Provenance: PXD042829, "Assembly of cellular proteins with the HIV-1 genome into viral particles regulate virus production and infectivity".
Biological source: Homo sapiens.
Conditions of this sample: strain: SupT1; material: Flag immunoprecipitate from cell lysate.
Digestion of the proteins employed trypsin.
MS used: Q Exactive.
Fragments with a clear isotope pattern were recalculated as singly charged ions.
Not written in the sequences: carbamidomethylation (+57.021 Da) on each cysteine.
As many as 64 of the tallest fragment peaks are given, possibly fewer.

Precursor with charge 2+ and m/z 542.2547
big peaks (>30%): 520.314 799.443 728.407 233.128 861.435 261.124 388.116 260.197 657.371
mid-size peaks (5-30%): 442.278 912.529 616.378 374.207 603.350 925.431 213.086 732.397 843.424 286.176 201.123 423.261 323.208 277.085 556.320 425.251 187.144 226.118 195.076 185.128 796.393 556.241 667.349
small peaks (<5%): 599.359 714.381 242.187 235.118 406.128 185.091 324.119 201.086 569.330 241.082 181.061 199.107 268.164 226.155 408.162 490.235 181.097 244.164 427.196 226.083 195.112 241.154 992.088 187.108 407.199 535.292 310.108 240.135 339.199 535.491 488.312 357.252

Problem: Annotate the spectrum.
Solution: y2 = 260.197 | y3 = 423.261 | y4 = 520.314 | y5 = 667.349 | y6 = 796.393 | y7 = 925.431 | y2-18 = 242.187 | y5-64 = 603.350 | y6-64 = 732.397 | y7-64 = 861.435 | internal PYL = 374.207 | internal EEM(+15.99)-18 = 388.116 | internal EEM(+15.99) = 406.128 | internal M(+15.99)PY = 408.162

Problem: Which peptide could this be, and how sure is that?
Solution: {"SAEEM(+15.99)PYLK": "99%"}